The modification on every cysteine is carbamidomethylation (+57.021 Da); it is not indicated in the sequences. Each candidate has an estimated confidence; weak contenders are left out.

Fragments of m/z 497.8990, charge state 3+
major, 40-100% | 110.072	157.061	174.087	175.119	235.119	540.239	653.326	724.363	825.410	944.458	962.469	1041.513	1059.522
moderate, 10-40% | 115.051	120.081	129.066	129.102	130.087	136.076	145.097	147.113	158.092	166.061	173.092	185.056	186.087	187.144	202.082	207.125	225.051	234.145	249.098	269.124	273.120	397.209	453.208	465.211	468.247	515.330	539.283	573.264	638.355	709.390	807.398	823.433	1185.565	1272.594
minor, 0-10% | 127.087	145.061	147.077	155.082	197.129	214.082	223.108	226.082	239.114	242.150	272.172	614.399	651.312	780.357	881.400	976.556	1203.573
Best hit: NSSGSPHTALSYDR
Certainty: 99%
Alternatives: none
Modified residues: none | Bond coverage: 10 of 13 | Measured neutral mass: 1490.675 Da | Stretches of unproven order: N1-S2, G4-S5, Y12-D13
Annotated peaks:
- 175.119: y1
- 825.410: y7
- 235.119: internal-PH
- 110.072: imm. H
- 944.458: y8-H2O
- 724.363: y6
- 962.469: y8
- 174.087: a2
- 540.239: y4
- 1059.522: y9
- 1041.513: y9-H2O
- 653.326: y5
- 136.076: imm. Y
- 202.082: b2
- 145.097: internal-TA-CO
- 807.398: y7-H2O
- 173.092: internal-TA
- 158.092: y1-NH3
- 207.125: internal-PH-CO
- 1185.565: y11-H2O
- 453.208: y3
- 185.056: b2-NH3
- 273.120: y2-NH3
- 1272.594: y12-H2O
- 239.114: internal-HT
- 1203.573: y11
- 155.082: internal-TA-H2O
- 145.061: internal-SG

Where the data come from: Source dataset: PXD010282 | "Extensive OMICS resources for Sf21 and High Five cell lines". The study covers Spodoptera frugiperda and Trichoplusia ni. The peptides come from proteins digested with trypsin. The software merged each recognised isotope cluster into one peak at charge 1.